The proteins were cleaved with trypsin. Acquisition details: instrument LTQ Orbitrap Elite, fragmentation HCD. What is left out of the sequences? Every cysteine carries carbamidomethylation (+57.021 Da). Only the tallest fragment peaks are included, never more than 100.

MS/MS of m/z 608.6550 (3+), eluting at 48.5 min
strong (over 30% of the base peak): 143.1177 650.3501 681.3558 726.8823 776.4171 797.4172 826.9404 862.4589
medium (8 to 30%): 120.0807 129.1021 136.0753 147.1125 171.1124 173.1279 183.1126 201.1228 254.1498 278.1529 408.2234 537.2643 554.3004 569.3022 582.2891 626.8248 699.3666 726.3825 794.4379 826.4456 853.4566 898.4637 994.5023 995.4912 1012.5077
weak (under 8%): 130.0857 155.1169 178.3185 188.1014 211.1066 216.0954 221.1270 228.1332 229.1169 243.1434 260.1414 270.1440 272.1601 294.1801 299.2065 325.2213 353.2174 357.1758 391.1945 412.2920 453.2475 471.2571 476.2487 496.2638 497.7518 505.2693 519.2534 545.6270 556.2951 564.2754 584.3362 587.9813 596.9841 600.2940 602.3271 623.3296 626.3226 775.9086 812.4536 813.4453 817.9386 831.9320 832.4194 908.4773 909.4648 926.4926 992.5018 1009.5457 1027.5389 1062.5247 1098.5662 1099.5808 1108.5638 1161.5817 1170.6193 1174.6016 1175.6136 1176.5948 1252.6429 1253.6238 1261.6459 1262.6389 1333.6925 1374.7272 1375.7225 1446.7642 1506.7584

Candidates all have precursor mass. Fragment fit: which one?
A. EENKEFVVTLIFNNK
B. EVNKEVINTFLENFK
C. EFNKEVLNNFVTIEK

B

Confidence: 99%
Assigned peaks:
imm(F): 120.0807
y1-H2O: 129.1021
y1-NH3: 130.0857
y1: 147.1125
a2: 201.1228
b2-H2O: 211.1066
b2: 229.1169
y2: 294.1801
int. LEN: 357.1758
y3-NH3: 391.1945
y3: 408.2234
b4-H2O: 453.2475
b4: 471.2571
int. INTF: 476.2487
y8-H2O 2+: 497.7518
b9-H2O 2+: 505.2693
y4-H2O: 519.2534
y4: 537.2643
b5-H2O: 582.2891
b5: 600.2940
y5: 650.3501
b6-H2O: 681.3558
b6: 699.3666
b7-H2O: 794.4379
y6: 797.4172
b7: 812.4536
y7: 898.4637
b8-H2O: 908.4773
b8-NH3: 909.4648
b8: 926.4926
y8-H2O: 994.5023
y8: 1012.5077
b9: 1027.5389
y9-NH3: 1108.5638
b10: 1174.6016